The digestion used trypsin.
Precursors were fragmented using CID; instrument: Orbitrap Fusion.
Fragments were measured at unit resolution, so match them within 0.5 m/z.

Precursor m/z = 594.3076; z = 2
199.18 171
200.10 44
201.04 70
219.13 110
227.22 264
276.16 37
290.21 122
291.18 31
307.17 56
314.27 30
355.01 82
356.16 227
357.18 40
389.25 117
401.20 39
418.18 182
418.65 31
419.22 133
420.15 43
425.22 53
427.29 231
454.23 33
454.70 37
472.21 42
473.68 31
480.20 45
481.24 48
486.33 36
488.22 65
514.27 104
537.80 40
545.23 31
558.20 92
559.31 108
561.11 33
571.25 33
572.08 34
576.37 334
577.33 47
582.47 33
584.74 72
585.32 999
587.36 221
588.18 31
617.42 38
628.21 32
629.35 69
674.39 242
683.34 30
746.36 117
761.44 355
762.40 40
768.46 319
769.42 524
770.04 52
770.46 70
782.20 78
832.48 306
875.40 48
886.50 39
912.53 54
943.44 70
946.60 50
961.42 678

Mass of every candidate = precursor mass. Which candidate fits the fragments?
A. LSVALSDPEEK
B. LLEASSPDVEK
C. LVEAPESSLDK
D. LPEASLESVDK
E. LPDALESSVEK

Which one? B, LLEASSPDVEK. Match counts for b and y ions: 6 for A, 13 for B, 2 for C, 3 for D and 3 for E.

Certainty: very strong
Identified fragments: p-H2O 2+ (585.32); y9 (961.42); y7 (761.44); y8 (832.48); b2 (227.22); y6 (674.39); b4 (427.29); b3 (356.16); y5 (587.36); a2 (199.18); b5 (514.27); y9-H2O (943.44); b9 (912.53); y9 2+ (481.24); y7 isotope (762.40); y10 2+ (537.80); y2 (276.16); a5 (486.33); y5 isotope (588.18)